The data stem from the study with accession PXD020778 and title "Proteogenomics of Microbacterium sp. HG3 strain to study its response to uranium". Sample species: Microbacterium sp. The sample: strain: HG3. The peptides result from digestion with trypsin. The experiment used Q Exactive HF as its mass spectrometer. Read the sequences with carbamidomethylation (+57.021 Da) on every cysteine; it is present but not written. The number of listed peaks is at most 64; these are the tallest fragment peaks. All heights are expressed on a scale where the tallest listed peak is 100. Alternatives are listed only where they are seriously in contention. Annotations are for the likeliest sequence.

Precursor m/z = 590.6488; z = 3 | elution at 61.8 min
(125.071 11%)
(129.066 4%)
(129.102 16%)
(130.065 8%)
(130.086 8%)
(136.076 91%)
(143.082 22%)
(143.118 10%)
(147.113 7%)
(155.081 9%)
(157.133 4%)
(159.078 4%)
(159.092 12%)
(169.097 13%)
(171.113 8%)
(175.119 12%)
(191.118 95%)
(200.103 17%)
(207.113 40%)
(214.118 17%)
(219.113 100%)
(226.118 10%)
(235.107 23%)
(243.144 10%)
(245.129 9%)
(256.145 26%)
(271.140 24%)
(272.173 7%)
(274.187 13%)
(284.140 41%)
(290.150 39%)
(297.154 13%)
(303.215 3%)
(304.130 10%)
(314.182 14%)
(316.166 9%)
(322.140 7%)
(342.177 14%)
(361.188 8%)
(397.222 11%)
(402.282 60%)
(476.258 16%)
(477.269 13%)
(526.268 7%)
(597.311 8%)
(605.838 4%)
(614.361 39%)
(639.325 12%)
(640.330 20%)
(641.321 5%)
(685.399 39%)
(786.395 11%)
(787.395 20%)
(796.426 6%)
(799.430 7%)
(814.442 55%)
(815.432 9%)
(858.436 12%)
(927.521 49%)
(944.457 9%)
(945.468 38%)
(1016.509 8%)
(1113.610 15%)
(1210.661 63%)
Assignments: y1 +K (147.113) | y2 +R (303.215) | y3 +V (402.282) | y5 +PD (614.361) | y6 +A (685.399) | y7 +E (814.442) | y8 +L (927.521) | y9 +W (1113.610) | y10 +P (1210.661) | y10²⁺ (605.838) | b2 +FA (219.113) | b3 +A (290.150) | b4 +A (361.188) | y1-H2O (129.102) | y1-NH3 (130.086) | y7-H2O (796.426) | b8-H2O (639.325) | a2 (191.118) | internal AG (129.066) | internal AA (143.082) | internal AP (169.097) | internal AAG (200.103) | internal AAA (214.118) | internal GAP (226.118) | internal PW-CO (256.145) | internal AAAG (271.140) | internal PW (284.140) | internal AGAP (297.154) | internal PWL (397.222) | internal PWLE (526.268) | imm. W (159.092)
Sequence: FAAAAGAPWLEAPDVRK [near certain, 99%]
Elemental formula: C82H124N22O22
Matched intensity: 63%
Backbone bonds with an ion: 12 of 16
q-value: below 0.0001
Neutral mass: 1768.925 Da
Order taken from the database: F1-A2, A5-A7, P13-D14